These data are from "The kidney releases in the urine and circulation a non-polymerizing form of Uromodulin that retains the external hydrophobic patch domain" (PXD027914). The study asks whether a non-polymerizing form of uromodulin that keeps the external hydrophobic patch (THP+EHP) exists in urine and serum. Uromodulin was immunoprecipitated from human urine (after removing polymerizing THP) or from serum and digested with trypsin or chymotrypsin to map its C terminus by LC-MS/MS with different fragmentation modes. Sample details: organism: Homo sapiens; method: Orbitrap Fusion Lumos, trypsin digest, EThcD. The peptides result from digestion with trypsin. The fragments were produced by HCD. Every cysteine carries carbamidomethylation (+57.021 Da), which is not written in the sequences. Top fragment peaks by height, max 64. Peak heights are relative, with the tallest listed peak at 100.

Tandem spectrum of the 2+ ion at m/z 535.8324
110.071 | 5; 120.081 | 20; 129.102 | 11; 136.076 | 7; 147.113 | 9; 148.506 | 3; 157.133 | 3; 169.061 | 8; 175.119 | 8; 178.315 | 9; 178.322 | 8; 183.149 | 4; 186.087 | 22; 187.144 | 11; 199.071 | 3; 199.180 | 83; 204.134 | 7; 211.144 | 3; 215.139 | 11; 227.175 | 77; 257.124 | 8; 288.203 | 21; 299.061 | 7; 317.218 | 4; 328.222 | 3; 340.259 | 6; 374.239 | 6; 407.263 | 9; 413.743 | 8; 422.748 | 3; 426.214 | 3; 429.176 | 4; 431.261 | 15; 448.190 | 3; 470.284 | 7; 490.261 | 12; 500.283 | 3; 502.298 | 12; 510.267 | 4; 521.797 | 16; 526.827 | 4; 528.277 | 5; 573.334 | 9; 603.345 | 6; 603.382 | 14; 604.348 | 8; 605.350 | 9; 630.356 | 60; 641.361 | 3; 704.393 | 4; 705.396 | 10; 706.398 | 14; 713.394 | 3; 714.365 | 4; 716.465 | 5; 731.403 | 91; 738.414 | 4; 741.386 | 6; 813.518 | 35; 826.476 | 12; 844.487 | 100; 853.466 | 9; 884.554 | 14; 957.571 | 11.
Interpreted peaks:
147.11	y1 +K
204.13	y2 +G
317.22	y3 +L
374.24	y4 +G
431.26	y5 +G
502.30	y6 +A
573.33	y7 +A
630.36	y8 +G
731.40	y9 +T
844.49	y10 +L
422.75	y10++
957.57	y11 +L
227.18	b2 +LL
340.26	b3 +L
129.10	y1-H2O
713.39	y9-H2O
826.48	y10-H2O
413.74	y10-H2O++
470.28	y11-H2O++
199.18	a2
526.83	parent-H2O++
187.14	int LT-CO
215.14	int LT
328.22	int LLT
Putative IDs:
1. LLLTGAAGGLGK (prob. 50%)
2. ILLTGAAGGLGK (prob. 50%)
Further peaks fit a co-eluting peptide: GQAPLTLTLR, charge 2, m/z 535.32; its peaks: y1 175.12, b2 186.09, b3 257.12, y2 288.20, y5 603.38, y6 716.47, y7 813.52, y8 884.55